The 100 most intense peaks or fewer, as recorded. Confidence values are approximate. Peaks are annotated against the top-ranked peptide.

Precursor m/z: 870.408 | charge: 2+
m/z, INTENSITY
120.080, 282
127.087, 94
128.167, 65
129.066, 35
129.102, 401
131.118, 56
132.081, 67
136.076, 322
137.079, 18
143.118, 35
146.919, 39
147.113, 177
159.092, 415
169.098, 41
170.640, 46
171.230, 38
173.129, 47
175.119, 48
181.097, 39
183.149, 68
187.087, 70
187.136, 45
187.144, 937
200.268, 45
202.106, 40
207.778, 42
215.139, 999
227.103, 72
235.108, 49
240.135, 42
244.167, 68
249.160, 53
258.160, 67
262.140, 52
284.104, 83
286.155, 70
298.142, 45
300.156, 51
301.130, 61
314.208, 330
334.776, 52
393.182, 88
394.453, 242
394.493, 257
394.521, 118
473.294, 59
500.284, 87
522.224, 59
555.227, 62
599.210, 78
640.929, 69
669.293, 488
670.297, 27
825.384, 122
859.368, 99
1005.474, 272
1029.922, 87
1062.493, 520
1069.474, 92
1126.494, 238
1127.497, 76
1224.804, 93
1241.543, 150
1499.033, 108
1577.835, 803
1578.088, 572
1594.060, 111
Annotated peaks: 147.11 -> y1, 262.14 -> y2, 393.18 -> y3, 522.22 -> y4, 669.29 -> y5, 825.38 -> y7, 1069.47 -> y9, 1126.49 -> y10, 215.14 -> b2, 314.21 -> b3, 500.28 -> b4, 129.10 -> y1-H2O, 1005.47 -> y9-CH4SO, 1062.49 -> y10-CH4SO, 187.14 -> a2, 258.16 -> internal VW-CO, 286.16 -> internal VW, 301.13 -> internal WN, 120.08 -> imm(F), 159.09 -> imm(W), 670.30 -> y5 13C, 1127.50 -> y10 13C
Putative IDs:
#1 TIVWNGPM[Oxidation]GVFEMDK, probability 0.99
Molecular formula: C78H118N18O23S2 | Theoretical neutral mass: 1738.8059 Da | Matched intensity: 55% | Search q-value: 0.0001 | Precursor neutral mass: 1738.801 Da | Residues the ladder does not order: T1-I2, P7-M8, G9-V10

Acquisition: The sample analysed here came from Schistosoma mansoni. Experimental condition: material: esophageal fragment; time: adult, 45 days after mouse infection. The peptides come from proteins digested with trypsin.